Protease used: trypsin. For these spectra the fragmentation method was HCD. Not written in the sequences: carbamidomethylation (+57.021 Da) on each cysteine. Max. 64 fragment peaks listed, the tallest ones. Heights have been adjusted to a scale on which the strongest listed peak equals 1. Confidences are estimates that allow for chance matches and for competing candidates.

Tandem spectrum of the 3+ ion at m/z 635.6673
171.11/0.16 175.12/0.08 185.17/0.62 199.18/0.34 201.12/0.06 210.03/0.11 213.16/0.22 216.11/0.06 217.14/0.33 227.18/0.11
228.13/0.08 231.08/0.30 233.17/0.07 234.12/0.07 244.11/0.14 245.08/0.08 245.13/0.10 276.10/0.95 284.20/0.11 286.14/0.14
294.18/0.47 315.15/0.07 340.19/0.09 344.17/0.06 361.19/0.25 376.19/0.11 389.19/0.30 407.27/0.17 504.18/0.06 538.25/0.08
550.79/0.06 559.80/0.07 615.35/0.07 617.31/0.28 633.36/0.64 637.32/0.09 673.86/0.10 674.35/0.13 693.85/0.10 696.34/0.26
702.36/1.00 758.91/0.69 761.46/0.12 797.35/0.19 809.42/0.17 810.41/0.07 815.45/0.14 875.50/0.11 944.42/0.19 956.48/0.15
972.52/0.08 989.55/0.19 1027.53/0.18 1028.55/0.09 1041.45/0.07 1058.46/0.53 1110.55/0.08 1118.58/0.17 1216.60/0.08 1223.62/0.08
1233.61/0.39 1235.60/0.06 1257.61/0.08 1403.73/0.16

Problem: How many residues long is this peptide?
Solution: Residues: 17.

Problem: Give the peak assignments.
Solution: y12++ (702.36), b3+ (276.10), y13++ (758.91), y5+ (633.36), y2+ (294.18), y10+ (1233.61), II-CO internal (199.18), MI-CO internal (217.14), b4+ (389.19), y10++ (617.31), a4+ (361.19), y8+ (989.55), y3+ (407.27), y9+ (1118.58), IG internal (171.11), y12+ (1403.73), y14++ (815.45), GID internal (286.14), y11++ isotope (674.35), y6+ (761.46), IIG internal (284.20), y7+ (875.50), II internal (227.18), MI internal (245.13), y11++ (673.86), y12-NH3++ (693.85), PEL internal (340.19), y10-NH3+ (1216.60), y8-NH3+ (972.52), DE internal (245.08), y9++ (559.80), y5-H2O+ (615.35), y9-H2O++ (550.79)

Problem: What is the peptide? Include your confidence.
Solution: SGMIIGIDENNKPELFK
P(correct): 0.99
Alternative assignments: none

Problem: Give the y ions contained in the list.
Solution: y2, y3, y5, y6, y7, y8, y9, y10, y11, y12, y13 and y14.

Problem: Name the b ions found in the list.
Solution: b3 and b4.

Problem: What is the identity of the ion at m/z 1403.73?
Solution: m/z 1403.73 = y12+; the last 12 residues (GIDENNKPELFK), charge 1+.

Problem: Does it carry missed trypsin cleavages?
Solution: Missed sites: 0.